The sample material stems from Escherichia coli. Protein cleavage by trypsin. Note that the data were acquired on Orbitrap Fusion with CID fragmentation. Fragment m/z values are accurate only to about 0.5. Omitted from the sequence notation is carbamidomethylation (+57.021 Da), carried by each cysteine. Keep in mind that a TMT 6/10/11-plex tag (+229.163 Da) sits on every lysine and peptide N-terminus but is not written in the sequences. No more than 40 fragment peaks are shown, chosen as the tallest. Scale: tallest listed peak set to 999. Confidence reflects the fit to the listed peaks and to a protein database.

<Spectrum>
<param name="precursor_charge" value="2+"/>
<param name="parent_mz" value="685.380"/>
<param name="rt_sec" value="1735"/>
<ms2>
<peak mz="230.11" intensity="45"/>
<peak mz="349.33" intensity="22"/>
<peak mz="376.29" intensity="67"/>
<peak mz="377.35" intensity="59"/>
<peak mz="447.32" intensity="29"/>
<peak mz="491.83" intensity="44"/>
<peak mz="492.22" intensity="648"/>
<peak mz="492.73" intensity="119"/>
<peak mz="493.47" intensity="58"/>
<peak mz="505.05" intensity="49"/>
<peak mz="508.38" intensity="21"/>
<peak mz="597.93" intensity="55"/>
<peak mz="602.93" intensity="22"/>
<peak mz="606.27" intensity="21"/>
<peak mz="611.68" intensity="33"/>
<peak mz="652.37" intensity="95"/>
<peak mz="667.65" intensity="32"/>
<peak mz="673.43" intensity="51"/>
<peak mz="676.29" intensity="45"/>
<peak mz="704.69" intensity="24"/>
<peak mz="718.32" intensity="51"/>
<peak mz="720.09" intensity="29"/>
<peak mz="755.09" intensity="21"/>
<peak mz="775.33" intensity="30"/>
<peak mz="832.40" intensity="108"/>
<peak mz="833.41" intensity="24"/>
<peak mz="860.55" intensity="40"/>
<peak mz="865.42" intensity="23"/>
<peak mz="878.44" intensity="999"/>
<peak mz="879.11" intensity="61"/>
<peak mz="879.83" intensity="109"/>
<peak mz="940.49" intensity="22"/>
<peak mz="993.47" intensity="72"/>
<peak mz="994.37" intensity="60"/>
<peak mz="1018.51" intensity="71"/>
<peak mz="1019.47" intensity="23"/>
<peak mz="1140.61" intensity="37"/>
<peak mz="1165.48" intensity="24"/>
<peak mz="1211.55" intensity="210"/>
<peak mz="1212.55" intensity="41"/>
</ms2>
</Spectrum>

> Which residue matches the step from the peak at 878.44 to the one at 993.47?
Delta = 115.03; match: aspartate (D) (residue mass 115.03).

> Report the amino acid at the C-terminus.
Residue: lysine (K).

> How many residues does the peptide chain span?
Residue count: 7.

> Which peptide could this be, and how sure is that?
FDPEFEK (high)

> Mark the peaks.
ion	m/z
a1	349.33
y1	376.29
b2	492.22
y3	652.37
parent-H2O++	676.29
b4	718.32
y5-H2O	860.55
b5	865.42
y5	878.44
y6	993.47